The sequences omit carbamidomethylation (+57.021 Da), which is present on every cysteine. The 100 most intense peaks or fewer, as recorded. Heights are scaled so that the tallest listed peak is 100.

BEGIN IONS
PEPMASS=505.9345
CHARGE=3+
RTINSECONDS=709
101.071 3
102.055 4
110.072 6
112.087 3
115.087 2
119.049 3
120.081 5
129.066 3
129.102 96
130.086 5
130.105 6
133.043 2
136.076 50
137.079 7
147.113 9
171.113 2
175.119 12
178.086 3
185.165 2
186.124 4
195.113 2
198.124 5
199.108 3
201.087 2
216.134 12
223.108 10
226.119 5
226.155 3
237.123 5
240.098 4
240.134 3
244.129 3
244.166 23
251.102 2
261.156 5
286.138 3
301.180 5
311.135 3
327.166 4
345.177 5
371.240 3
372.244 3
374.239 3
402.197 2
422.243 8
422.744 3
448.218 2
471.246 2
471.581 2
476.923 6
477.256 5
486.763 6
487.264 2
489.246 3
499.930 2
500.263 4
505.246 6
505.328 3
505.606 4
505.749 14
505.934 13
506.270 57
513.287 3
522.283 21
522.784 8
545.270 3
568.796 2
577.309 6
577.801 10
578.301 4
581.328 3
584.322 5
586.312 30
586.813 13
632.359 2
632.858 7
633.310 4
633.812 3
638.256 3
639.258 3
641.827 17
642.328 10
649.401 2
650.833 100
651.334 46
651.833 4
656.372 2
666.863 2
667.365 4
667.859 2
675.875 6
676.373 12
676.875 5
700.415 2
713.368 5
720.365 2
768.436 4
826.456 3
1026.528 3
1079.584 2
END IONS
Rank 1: SKEQAELEAARQR (99%)
Modified residues: none | Elemental formula: C61H106N22O23 | Theoretical neutral mass: 1514.7801 Da | Mass error: +1.0 ppm | Cleavages seen: 8 of 12 | Source protein: Plectin (PLEC, Q15149) | Species: Homo sapiens | Neutral mass: 1514.782 Da | Order not shown by the fragments: L7-E8, A9-Q12
Annotation: 101.071 [Q immonium], 102.055 [E immonium], 112.087 [R-NH3 immonium], 175.119 [y1], 198.124 [b2-H2O], 199.108 [b2-NH3], 201.087 [internal AE], 216.134 [b2], 237.123 [b4++], 301.180 [y5++], 327.166 [b3-H2O], 345.177 [b3], 422.243 [y7++], 422.744 [y7++ isotope], 476.923 [y12+++], 477.256 [y12+++ isotope], 486.763 [y8++], 487.264 [y8++ isotope], 499.930 [p-H2O+++], 500.263 [p-NH3+++], 505.934 [p+++], 513.287 [y4-NH3], 522.283 [y9++], 522.784 [y9++ isotope], 577.309 [y10-H2O++], 577.801 [y10-NH3++], 578.301 [y10-NH3++ isotope], 584.322 [y5-NH3], 586.312 [y10++], 586.813 [y10++ isotope], 641.827 [y11-H2O++], 642.328 [y11-H2O++ isotope], 650.833 [y11++], 651.334 [y11++ isotope], 651.833 [y11++ 2nd isotope], 713.368 [y6-NH3], 826.456 [y7-NH3], 1026.528 [y9-NH3]

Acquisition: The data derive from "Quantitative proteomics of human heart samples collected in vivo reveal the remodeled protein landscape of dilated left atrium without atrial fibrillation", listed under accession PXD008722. The origin of the sample is Homo sapiens. Recorded for this sample: material: right atrium biopsy; clinical group: mitral valve regurgitation; fraction: 10. The protein sample was treated with trypsin for digestion. Instrument: Q Exactive; fragmentation: HCD.